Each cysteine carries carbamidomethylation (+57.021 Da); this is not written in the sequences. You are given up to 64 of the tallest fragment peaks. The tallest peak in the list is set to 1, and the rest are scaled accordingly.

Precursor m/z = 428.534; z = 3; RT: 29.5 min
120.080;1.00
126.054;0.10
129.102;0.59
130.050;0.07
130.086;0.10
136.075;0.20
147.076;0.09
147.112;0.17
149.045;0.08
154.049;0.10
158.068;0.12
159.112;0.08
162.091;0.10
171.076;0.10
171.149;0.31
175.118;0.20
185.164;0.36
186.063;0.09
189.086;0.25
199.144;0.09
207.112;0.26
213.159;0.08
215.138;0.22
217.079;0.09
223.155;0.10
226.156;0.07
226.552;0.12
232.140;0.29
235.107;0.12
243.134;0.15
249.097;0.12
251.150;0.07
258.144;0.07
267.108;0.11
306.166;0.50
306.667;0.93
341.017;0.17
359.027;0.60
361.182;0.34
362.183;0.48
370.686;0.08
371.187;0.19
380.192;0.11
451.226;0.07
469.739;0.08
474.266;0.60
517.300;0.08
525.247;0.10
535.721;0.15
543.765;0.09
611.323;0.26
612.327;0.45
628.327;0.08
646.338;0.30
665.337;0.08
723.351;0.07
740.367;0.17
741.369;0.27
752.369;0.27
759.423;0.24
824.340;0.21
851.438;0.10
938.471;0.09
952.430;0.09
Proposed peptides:
#1 FSPKEEDFER, 55%
#2 something else, 45%
Neutral mass: 1282.580 Da
What each peak is: y1 = 175.118, y3 = 451.226, y6 = 824.340, y7 = 952.430, y8 2+ = 525.247, b2 = 235.107, a2 = 207.112, Imm-F = 120.080

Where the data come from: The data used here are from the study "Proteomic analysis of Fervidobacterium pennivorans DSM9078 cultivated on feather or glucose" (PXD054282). The sample analysed here came from Fervidobacterium pennivorans DSM 9078. Recorded for this sample: strain: DSM 9078; genome: CP003260. The peptides come from proteins digested with trypsin. Spectrometer: Orbitrap Exploris 480.